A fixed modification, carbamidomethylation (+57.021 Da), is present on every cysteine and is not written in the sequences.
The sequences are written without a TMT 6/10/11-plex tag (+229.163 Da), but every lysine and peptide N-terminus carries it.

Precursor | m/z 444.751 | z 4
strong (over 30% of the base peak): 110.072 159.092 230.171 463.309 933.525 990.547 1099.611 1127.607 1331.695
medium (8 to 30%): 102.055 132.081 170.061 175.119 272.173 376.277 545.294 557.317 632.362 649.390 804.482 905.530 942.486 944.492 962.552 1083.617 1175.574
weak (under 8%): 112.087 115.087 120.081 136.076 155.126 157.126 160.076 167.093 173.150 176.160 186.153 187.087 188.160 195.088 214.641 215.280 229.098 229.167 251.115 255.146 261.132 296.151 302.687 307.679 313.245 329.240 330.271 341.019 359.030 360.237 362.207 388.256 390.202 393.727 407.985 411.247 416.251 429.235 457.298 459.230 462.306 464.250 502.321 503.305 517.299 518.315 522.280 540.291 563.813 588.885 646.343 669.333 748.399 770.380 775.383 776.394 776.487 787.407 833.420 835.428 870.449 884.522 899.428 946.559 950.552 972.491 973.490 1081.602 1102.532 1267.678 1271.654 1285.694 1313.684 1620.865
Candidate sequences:
- CGKEGHWSK: 99%
Mods: only the fixed ones; Formula: C70[13C]12H129N18[15N]3O20S; Monoisotopic mass: 1774.9757 Da; Intensity explained: 69%; Bond coverage: 7 of 8; Residues whose order the peaks leave open: G2-K3
Fragment annotation:
  376.277 y_1
  463.309 y_2
  649.390 y_3
  393.727 y_4(2+)
  390.202 b_1
  804.482 b_3
  933.525 b_4
  990.547 b_5
  1127.607 b_6
  1313.684 b_7
  632.362 y_3-NH3
  362.207 a_1
  776.487 a_3
  905.530 a_4
  962.552 a_5
  1099.611 a_6
  1285.694 a_7
  167.093 internal GH-CO
  195.088 internal GH
  102.055 E immonium
  110.072 H immonium
  159.092 W immonium
  230.171 intact tag

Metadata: Species: Homo sapiens. The sample: strain: iPSC line with NKX2-1 GFP and SFTPC tdTomato reporters; material: iPSC-derived alveolar epithelial type 2 cells; genotype: doxycycline-inducible KRAS G12D in AAVS1; extract: whole proteome; tmt mix: doxycycline vs vehicle. Proteolysis: trypsin. Tandem mass spectra were obtained on Q Exactive HF-X. Multiply charged fragments may be listed at their singly charged m/z, since the data were charge-deconvoluted.